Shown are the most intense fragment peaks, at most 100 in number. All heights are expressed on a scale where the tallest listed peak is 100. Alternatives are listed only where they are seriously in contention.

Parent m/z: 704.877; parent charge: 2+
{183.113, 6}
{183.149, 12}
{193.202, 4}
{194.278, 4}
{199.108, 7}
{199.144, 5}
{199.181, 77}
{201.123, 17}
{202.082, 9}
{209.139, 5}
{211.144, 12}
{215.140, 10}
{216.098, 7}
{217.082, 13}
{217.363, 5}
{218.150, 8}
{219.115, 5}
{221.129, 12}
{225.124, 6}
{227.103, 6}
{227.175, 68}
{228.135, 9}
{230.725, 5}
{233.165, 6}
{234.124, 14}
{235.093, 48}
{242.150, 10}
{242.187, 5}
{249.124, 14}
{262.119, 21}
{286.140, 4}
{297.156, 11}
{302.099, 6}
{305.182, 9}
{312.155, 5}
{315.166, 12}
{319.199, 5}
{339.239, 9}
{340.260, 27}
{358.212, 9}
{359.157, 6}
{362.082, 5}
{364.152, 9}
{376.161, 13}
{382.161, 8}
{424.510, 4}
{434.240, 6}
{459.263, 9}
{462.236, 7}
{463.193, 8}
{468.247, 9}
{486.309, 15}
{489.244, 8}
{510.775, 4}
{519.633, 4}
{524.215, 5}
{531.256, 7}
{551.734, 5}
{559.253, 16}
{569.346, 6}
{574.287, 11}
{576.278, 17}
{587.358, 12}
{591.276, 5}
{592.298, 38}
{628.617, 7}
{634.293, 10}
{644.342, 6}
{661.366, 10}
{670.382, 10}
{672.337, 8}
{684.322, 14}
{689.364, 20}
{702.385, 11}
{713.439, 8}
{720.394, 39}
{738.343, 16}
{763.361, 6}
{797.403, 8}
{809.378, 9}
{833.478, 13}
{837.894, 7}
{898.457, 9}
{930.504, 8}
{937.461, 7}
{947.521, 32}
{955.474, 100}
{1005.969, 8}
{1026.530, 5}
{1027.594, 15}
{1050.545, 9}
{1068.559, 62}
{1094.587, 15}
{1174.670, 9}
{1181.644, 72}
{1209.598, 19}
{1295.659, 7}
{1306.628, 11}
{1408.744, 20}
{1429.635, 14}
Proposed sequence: LSNFNIKPIFTD
How sure: 0.99
Modifications: none
Bonds covered: 9 of 11
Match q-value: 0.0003
Protein's organism: Saccharomyces cerevisiae
Observed mass: 1407.739 Da
Cleavage: one end was not made by the enzyme
Ion assignments: [(235.09, "y2"), (382.16, "y3"), (592.30, "y5"), (720.39, "y6"), (833.48, "y7"), (947.52, "y8"), (1094.59, "y9"), (1295.66, "y11"), (201.12, "b2"), (315.17, "b3"), (462.24, "b4"), (576.28, "b5"), (689.36, "b6"), (1027.59, "b9"), (1174.67, "b10"), (217.08, "y2-H2O"), (364.15, "y3-H2O"), (574.29, "y5-H2O"), (702.39, "y6-H2O"), (183.11, "b2-H2O"), (297.16, "b3-H2O"), (559.25, "b5-NH3"), (672.34, "b6-NH3"), (434.24, "a4"), (661.37, "a6"), (1408.74, "precursor"), (339.24, "internal IKP"), (358.21, "internal PIF"), (376.16, "internal NFN"), (459.26, "internal PIFT"), (463.19, "internal SNFN"), (486.31, "internal KPIF"), (489.24, "internal NFNI")]

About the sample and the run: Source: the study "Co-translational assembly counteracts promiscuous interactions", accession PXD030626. Sample from Saccharomyces cerevisiae. Sample conditions: material: affinity pull-down eluate. Proteins were cut into peptides with trypsin. Instrument: Orbitrap Fusion Lumos. These are deconvoluted peaks, so an ion of higher charge, the precursor included, can appear at its 1+ m/z.